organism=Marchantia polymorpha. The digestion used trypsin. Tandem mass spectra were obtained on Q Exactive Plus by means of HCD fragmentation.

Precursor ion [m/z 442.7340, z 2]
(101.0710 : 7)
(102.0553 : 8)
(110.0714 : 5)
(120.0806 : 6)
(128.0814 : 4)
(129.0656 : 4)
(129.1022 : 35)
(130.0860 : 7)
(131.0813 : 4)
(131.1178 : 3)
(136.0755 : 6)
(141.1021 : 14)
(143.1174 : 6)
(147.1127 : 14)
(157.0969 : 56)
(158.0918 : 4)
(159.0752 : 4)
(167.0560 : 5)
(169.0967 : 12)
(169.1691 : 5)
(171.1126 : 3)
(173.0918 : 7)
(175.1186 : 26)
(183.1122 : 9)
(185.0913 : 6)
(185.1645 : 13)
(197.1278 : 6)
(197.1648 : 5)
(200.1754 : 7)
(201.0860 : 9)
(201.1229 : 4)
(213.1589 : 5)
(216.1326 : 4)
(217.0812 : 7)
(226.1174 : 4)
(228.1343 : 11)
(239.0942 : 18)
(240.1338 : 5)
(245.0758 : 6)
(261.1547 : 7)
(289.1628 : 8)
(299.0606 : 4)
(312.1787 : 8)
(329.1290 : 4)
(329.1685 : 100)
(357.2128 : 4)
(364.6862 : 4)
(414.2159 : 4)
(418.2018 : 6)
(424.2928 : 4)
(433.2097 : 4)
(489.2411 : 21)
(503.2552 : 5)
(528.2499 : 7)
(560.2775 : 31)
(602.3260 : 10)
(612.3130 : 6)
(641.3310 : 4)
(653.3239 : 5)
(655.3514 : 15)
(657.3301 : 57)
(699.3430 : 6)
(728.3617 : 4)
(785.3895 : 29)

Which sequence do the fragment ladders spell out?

The precursor at m/z 442.7340, charge 2+, has a neutral mass of 883.453 Da.

Stepping through the y ions from the C-terminus, beginning from water plus a proton (19.018):
y1 175.1186: +156.1008 = R
y2 289.1628: +114.0442 = N
y3 418.2018: +129.0390 = E
y4 489.2411: +71.0393 = A
y5 560.2775: +71.0364 = A
y6 657.3301: +97.0526 = P
y7 728.3617: +71.0316 = A
y8 785.3895: +57.0278 = G
The whole peptide (MH+) lies 99.07 above the last y ion, matching V

The b ladder begins at 1.007 (a proton) and is read from the N-terminus:
b ion 157.0969: +156.0896 = perhaps R, or G + V (order unknown)
b ion 228.1343: +71.0374 = A

The peptide matched here is VGAPAAENR; its mass is calculated as 883.451 Da.

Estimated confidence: 99%
Explained peaks: 101.0710 int. GA-CO, 102.0553 imm(E), 129.0656 int. GA, 129.1022 a2+, 141.1021 int. AP-CO, 157.0969 b2+, 158.0918 y1-NH3+, 169.0967 int. AP, 173.0918 int. AE-CO, 175.1186 y1+, 201.0860 int. AE, 226.1174 int. GAP, 228.1343 b3+, 240.1338 int. APA, 289.1628 y2+, 329.1685 y6++, 364.6862 y7++, 418.2018 y3+, 489.2411 y4+, 560.2775 y5+, 657.3301 y6+, 728.3617 y7+, 785.3895 y8+